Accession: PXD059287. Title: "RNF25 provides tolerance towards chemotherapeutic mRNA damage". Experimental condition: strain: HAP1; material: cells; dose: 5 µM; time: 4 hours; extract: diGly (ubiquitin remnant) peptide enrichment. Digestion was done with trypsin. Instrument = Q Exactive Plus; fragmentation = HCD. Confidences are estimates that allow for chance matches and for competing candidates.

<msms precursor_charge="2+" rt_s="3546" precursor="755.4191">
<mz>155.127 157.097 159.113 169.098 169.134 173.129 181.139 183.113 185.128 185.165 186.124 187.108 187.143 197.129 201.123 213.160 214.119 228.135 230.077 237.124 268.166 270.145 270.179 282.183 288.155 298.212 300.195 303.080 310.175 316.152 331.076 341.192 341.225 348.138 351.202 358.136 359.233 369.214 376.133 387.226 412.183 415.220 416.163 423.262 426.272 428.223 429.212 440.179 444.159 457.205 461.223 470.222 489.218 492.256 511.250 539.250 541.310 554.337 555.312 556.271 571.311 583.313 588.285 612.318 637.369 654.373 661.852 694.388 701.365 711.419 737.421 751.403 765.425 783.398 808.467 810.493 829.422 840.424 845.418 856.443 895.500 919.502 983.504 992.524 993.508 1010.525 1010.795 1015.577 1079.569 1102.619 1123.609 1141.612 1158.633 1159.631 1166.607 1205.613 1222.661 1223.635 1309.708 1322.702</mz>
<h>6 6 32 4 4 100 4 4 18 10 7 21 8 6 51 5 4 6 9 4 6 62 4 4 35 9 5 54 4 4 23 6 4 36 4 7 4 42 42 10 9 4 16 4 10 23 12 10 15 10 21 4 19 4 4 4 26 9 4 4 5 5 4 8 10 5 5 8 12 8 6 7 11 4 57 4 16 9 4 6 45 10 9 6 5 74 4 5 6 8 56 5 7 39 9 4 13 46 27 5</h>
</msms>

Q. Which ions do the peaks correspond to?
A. y1 = 155.127; y3 = 341.192; y4 = 428.223; y5 = 541.310; y7 = 711.419; y8 = 808.467; y9 = 895.500; y10 = 1010.525; y11 = 1123.609; y13 = 1309.708; b2 = 201.123; b3 = 288.155; b4 = 387.226; b9 = 856.443; y6-NH3 = 637.369; y7-NH3 = 694.388; y10-H2O = 992.524; y10-NH3 = 993.508; b2-H2O = 183.113; b3-H2O = 270.145; b4-H2O = 369.214; a2 = 173.129; internal-SV-CO = 159.113; internal-SV-H2O = 169.098; internal-VI-CO = 185.165; internal-SV = 187.108; internal-VI = 213.160; internal-PGI = 268.166; internal-ISV-H2O = 282.183; internal-ISV = 300.195; internal-IDS = 316.152; internal-SVID = 415.220

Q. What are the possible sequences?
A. SISVIDSPGILSGEK[Label:13C(6)15N(2)]
Confidence in the match: secure

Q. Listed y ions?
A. y1, y3, y4, y5, y7, y8, y9, y10, y11 and y13.

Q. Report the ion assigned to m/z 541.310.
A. That's y5 at m/z 541.310, in other words the last 5 residues (LSGEK), charge 1+.

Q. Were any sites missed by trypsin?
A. No site was missed.

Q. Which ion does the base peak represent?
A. m/z 173.129 is labelled a2, which refers to the first 2 residues (SI), charge 1+, minus CO.